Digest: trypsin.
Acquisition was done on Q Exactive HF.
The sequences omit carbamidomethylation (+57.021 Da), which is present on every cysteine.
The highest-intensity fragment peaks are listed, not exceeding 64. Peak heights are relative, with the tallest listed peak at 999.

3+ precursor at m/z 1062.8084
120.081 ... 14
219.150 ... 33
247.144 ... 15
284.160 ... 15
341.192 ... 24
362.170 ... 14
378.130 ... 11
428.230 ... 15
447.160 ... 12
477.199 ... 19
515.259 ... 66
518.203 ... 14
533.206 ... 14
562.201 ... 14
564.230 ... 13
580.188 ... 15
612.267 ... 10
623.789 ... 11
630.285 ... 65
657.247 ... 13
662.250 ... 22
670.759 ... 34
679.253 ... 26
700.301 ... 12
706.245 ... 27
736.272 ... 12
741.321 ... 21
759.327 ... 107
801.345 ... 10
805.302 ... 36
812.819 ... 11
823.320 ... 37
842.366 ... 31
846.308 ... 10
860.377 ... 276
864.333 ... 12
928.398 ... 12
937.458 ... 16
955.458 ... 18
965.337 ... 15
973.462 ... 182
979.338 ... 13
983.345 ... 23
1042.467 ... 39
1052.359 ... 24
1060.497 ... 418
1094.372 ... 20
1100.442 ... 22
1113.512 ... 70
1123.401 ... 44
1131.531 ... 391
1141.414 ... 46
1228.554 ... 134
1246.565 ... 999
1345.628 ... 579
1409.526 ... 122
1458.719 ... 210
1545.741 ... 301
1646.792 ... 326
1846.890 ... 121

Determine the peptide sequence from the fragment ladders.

The precursor ion at m/z 1062.8084 carries charge 3+, so its neutral mass is 3185.403 Da.

y-ion series, C-terminus onward, starting at 19.018 (water plus a proton):
y ion 341.192: +322.174 = residues left unassigned
y ion 428.230: +87.038 = S
y ion 515.259: +87.029 = S
y ion 630.285: +115.026 = D
y ion 759.327: +129.042 = E
y ion 860.377: +101.050 = T
y ion 973.462: +113.085 = L/I
y ion 1060.497: +87.035 = S
y ion 1131.531: +71.034 = A
y ion 1246.565: +115.034 = D
y ion 1345.628: +99.063 = V
y ion 1458.719: +113.091 = L/I
y ion 1545.741: +87.022 = S
y ion 1646.792: +101.051 = T
y ion 1846.890: +200.098 = perhaps A + E, or L/I + S, or T + V (order unknown)
Gap between the last y ion and the whole peptide (MH+): 1339.52 = residues left unassigned

b series, N-terminal end first, starting from the mass of a proton (1.007):
b2 247.144: +246.137 = perhaps F + V (order unknown)
b3 362.170: +115.026 = D
b4 477.199: +115.029 = D
b5 564.230: +87.031 = S
b6 679.253: +115.023 = D
b7 736.272: +57.019 = G
b8 823.320: +87.048 = S
b9 983.345: +160.025 = C(+57.02)
b11 1141.414: +158.069 = perhaps A + S, or G + T (order unknown)

Between the cleavages of b 1141.414 and y 1846.890, by the precursor mass: 199.11 = perhaps A + K, or A + Q (order unknown)

Partial sequence: [246.137 Da]DDSDGSC[158.069 Da][199.11 Da][200.098 Da]TSLVDASLTEDSS[322.174 Da]. Each L may be isoleucine.

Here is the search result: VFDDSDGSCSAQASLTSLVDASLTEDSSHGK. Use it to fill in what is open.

246.137 = VF (calculated 246.137)
158.069 = SA (calculated 158.069)
199.11 = QA (calculated 199.096)
200.098 = SL (calculated 200.116)
322.174 = HGK (calculated 322.175)
Calculated mass 3185.394 Da; observed 3185.403 Da.

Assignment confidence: very strong
Marked peaks: 1246.57 -> y12, 1345.63 -> y13, 1060.50 -> y10, 1131.53 -> y11, 1646.79 -> y16, 1545.74 -> y15, 860.38 -> y8, 1458.72 -> y14, 973.46 -> y9, 1228.55 -> y12-H2O, 1409.53 -> b14-H2O, 1846.89 -> y18, 759.33 -> y7, 1113.51 -> y11-H2O, 515.26 -> y5, 630.29 -> y6, 1141.41 -> b11, 1123.40 -> b11-H2O, 1042.47 -> y10-H2O, 823.32 -> b8, 805.30 -> b8-H2O, 219.15 -> a2, 842.37 -> y8-H2O, 679.25 -> b6, 1052.36 -> b10-H2O, 341.19 -> y3, 983.35 -> b9, 741.32 -> y7-H2O, 477.20 -> b4, 955.46 -> y9-H2O, 965.34 -> b9-H2O, 247.14 -> b2, 428.23 -> y4, 120.08 -> imm(F), 362.17 -> b3, 564.23 -> b5, 736.27 -> b7, 378.13 -> int. FDD, 623.79 -> y12^2+, 612.27 -> y6-H2O